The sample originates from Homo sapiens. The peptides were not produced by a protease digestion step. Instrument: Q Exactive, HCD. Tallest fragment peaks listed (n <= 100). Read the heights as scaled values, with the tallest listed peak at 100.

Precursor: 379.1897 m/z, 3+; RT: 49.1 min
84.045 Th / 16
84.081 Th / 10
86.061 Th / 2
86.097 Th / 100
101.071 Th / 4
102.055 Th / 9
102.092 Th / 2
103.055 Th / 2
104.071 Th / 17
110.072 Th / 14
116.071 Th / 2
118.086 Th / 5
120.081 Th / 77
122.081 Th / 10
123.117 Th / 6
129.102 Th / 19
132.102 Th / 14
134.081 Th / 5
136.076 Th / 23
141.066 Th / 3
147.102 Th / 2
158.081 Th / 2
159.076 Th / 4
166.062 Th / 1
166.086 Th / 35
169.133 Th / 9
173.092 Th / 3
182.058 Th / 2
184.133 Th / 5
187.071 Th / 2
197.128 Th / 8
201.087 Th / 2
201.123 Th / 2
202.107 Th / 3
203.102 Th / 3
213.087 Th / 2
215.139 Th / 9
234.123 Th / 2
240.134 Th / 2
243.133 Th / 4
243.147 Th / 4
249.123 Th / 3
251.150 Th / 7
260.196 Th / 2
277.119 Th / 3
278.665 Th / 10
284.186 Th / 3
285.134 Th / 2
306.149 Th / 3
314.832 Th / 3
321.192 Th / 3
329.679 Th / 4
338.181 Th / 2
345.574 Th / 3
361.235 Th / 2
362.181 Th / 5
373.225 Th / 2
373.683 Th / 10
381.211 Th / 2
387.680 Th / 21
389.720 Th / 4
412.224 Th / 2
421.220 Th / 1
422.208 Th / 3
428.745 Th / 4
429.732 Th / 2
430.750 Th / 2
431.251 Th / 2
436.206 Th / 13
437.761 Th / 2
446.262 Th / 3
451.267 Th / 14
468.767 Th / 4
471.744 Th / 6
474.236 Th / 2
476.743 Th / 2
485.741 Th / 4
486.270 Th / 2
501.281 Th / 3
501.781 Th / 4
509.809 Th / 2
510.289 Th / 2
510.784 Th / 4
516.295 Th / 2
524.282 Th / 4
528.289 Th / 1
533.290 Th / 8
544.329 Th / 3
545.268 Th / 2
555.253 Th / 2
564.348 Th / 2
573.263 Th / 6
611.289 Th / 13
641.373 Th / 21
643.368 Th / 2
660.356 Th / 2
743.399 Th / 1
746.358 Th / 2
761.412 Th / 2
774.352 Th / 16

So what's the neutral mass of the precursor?
The m/z less the proton mass (1.00728), all multiplied by 3, is 1134.547 Da.

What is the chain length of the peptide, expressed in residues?
Peptide length = 9 residues.

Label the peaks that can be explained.
* 166.086 = y1
* 474.236 = b4
* 611.289 = b5
* 306.149 = b5^2
* 774.352 = b6
* 387.680 = b6^2
* 436.206 = b7^2
* 485.741 = b8^2
* 213.087 = b2-18
* 203.102 = a2
* 746.358 = a6
* 84.045 = Imm-E-18
* 102.055 = Imm-E
* 110.072 = Imm-H
* 120.081 = Imm-F
* 136.076 = Imm-Y

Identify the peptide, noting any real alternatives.
TESRHYPVF
Estimated probability: 0.98
Also possible: none

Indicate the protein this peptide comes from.
Double-stranded RNA-specific adenosine deaminase (ADAR, P55265), residues 984 to 992.

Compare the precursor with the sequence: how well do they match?
The calculated m/z comes out at 379.1892, for an error of +1.3 ppm.